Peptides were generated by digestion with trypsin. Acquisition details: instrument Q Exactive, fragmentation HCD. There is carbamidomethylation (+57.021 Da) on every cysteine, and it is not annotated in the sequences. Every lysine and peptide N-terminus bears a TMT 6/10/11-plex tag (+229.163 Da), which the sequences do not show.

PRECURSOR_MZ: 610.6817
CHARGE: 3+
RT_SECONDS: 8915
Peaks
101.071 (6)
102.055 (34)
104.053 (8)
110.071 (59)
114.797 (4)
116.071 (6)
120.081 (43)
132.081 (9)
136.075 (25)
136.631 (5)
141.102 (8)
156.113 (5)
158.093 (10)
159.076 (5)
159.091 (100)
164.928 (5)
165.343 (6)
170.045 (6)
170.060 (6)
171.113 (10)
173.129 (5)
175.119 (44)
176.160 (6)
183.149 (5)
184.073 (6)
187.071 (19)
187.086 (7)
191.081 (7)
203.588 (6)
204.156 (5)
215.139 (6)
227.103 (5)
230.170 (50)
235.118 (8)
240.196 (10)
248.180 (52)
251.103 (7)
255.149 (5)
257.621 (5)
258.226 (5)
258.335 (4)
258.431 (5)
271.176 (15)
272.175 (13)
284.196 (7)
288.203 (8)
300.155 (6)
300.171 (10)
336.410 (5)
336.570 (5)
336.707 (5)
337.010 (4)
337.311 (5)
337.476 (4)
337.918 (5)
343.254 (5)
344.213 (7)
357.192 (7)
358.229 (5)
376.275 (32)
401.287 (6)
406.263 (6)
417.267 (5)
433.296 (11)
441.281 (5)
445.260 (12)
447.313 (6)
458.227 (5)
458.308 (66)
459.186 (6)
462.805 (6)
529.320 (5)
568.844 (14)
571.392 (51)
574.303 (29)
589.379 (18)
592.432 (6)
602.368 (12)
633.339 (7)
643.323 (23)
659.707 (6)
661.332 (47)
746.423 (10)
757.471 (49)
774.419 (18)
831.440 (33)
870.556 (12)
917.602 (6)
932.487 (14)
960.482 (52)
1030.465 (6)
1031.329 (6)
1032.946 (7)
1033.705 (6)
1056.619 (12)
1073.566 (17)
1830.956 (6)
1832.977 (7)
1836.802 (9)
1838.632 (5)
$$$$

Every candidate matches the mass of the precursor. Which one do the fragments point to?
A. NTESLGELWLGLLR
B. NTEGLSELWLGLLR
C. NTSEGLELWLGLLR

Final answer: A, NTESLGELWLGLLR.

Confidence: 0.99
Explained peaks: immonium E 102.06, y1-17 158.09, GE-28 internal 159.08, immonium W 159.09, LG internal 171.11, y1 175.12, GE internal 187.07, cleaved tag 230.17, y2-17 271.18, LW-28 internal 272.18, LGL internal 284.20, y2 288.20, LGE internal 300.16, LW internal 300.17, b1 344.21, WLG internal 357.19, y3 401.29, a2 417.27, y4-17 441.28, b2 445.26, y4 458.31, y5 571.39, b3 574.30, a4 633.34, b4-18 643.32, b4 661.33, a5 746.42, y6 757.47, b5 774.42, b6 831.44, y7 870.56, a7 932.49, b7 960.48, y9 1056.62, b8 1073.57